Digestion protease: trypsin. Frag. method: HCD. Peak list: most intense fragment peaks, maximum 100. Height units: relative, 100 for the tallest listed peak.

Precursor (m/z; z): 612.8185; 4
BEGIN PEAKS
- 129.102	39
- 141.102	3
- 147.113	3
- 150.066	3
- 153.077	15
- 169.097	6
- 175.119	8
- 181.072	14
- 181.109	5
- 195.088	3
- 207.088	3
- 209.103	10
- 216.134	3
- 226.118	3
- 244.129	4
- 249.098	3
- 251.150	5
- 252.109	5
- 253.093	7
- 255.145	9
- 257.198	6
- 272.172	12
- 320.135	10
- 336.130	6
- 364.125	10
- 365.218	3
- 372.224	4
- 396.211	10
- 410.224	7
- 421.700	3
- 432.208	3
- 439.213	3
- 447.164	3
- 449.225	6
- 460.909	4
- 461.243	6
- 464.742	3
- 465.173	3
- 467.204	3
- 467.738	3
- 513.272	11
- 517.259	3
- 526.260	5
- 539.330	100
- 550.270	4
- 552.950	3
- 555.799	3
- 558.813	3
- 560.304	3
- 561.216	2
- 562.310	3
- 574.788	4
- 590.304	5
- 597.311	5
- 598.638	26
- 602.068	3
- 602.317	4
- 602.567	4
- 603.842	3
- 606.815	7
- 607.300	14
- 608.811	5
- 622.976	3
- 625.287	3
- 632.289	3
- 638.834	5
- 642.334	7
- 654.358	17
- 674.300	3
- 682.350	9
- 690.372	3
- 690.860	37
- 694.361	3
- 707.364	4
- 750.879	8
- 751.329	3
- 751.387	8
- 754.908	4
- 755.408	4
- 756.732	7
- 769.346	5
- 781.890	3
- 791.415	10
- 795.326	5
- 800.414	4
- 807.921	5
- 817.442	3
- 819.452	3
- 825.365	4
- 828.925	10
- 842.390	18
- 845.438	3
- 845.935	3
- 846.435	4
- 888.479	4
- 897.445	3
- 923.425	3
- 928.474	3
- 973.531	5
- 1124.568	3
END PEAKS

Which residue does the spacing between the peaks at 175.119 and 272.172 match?
gap=97.053; residue=proline (P); residue mass=97.053

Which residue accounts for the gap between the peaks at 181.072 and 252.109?
The difference is 71.037, which corresponds to alanine (A), residue mass 71.037.

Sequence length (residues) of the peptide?
22 residues.

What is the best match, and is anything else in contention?
1. [Carbamyl]-HAETSKDKKPALGNHHDPAVPR - almost certain

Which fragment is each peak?
y5 = 539.33, y13²⁺ = 690.86, y6 = 654.36, a1 = 153.08, b1 = 181.07, y2 = 272.17, y7 = 791.42, y7²⁺ = 396.21, y2-NH3 = 255.15, y13-NH3²⁺ = 682.35, y1 = 175.12, y11²⁺ = 606.82, int HD = 253.09, y12²⁺ = 642.33, y21³⁺ = 756.73, int KK = 257.20, int PA = 169.10, y13³⁺ M+1 = 461.24, int PALGNH = 590.30, b9-NH3²⁺ = 526.26, b2 = 252.11, b7-NH3 = 795.33, y14²⁺ M+1 = 755.41, y10²⁺ = 550.27, int KD = 244.13, y13³⁺ = 460.91, b10-NH3²⁺ = 574.79, int KDK = 372.22, y14²⁺ = 754.91, y8²⁺ = 464.74, int PA-CO = 141.10, int SK = 216.13, int TSKD = 432.21, int PAVP = 365.22, b8-NH3 = 923.43, y8 = 928.47

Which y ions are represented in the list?
y1, y2, y5, y6, y7, y8, y10, y11, y12, y13, y14 and y21.